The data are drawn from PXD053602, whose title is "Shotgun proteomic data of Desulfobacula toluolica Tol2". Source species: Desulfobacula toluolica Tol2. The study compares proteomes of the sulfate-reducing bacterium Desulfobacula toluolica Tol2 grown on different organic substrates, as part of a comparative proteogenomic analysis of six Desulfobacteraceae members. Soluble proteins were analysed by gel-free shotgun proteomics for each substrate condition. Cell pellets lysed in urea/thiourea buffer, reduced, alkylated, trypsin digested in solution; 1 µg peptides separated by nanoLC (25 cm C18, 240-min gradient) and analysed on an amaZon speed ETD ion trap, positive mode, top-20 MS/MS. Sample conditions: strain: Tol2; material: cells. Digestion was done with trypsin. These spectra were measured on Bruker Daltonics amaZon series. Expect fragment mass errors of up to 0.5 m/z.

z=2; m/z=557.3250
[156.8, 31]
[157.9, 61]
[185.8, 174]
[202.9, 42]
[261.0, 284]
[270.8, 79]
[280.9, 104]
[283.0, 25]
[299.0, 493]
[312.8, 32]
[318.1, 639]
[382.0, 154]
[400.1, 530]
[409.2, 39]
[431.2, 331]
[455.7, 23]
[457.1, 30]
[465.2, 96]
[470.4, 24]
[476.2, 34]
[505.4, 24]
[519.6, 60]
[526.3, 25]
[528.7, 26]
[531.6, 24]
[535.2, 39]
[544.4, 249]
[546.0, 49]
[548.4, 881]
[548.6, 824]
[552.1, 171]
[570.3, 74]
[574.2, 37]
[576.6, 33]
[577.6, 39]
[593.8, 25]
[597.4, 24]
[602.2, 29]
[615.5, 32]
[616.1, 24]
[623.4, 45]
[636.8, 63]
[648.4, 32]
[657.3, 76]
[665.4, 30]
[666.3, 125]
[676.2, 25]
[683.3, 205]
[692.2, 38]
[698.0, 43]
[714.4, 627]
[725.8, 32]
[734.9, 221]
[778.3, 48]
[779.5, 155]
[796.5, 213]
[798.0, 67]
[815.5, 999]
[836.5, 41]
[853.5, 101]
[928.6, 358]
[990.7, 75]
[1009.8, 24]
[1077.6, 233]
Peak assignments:
m/z 185.8: b2
m/z 261.0: y3
m/z 280.9: b3-18
m/z 299.0: b3
m/z 318.1: y4
m/z 382.0: b4-18
m/z 400.1: b4
m/z 431.2: y5
m/z 457.1: b5
m/z 465.2: y10^2
m/z 544.4: y6
m/z 548.4: precursor-18^2
m/z 552.1: b6-18
m/z 570.3: b6
m/z 657.3: y7
m/z 665.4: b7-18
m/z 666.3: b7-17
m/z 683.3: b7
m/z 714.4: y8
m/z 778.3: b8-18
m/z 779.5: b8-17
m/z 796.5: b8
m/z 815.5: y9
m/z 836.5: b9-17
m/z 853.5: b9
m/z 928.6: y10
Ranking:
- NALTGLLLGGGK (prob. 0.99)
Modifications: none | Chemical formula: C49H88N14O15 | Theoretical neutral mass: 1112.6554 Da | Precursor error: -17.9 ppm | Source protein: Glutamate dehydrogenase (gdhB, K0NP36) | Observed mass: 1112.635 Da | Stretches of unproven order: N1-A2, G10-K12